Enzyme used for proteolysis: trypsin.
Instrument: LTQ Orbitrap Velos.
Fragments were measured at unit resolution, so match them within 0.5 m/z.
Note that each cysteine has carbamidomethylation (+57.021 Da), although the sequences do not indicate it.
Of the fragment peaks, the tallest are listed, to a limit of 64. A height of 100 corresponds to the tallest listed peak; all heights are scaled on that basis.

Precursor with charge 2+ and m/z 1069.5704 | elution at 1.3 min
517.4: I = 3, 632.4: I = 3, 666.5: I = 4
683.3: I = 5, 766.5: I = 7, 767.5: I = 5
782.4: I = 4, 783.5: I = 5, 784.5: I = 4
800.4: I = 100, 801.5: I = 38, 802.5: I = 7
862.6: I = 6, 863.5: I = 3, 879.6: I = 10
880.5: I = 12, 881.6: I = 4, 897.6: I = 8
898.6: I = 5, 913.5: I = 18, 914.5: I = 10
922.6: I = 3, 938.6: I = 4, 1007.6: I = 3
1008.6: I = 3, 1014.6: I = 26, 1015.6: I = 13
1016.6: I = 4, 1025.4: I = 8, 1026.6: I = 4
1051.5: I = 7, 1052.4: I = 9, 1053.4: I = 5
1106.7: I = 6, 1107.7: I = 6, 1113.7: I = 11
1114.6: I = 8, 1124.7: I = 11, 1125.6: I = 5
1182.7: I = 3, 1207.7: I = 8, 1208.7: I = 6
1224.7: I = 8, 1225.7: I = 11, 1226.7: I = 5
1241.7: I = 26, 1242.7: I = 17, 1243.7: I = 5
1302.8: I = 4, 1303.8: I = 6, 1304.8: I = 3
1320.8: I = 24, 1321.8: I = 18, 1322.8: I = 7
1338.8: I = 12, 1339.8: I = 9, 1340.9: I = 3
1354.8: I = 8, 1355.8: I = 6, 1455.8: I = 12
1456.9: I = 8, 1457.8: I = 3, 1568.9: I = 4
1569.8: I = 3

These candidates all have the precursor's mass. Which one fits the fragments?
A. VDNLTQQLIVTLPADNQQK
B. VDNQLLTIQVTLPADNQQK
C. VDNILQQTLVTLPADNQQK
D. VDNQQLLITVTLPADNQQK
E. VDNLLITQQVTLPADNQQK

B
Number of matched b and y ions: 12 for A, 17 for B, 13 for C, 10 for D and 12 for E.

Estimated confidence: 99%
Ion assignments:
- 517.4: y4
- 632.4: y5
- 666.5: b6-17
- 683.3: b6
- 766.5: b7-18
- 782.4: y7-18
- 783.5: y7-17
- 784.5: b7
- 800.4: y7
- 801.5: y7 isotope
- 879.6: b8-18
- 880.5: b8-17
- 881.6: b8-17 isotope
- 897.6: b8
- 898.6: b8 isotope
- 913.5: y8
- 914.5: y8 isotope
- 1007.6: b9-18
- 1008.6: b9-17
- 1014.6: y9
- 1015.6: y9 isotope
- 1106.7: b10-18
- 1107.7: b10-17
- 1113.7: y10
- 1114.6: y10 isotope
- 1124.7: b10
- 1125.6: b10 isotope
- 1207.7: b11-18
- 1224.7: y11-17
- 1225.7: b11
- 1226.7: b11 isotope
- 1241.7: y11
- 1242.7: y11 isotope
- 1320.8: b12-18
- 1338.8: b12
- 1339.8: b12 isotope
- 1354.8: y12
- 1355.8: y12 isotope
- 1455.8: y13
- 1456.9: y13 isotope
- 1568.9: y14
- 1569.8: y14 isotope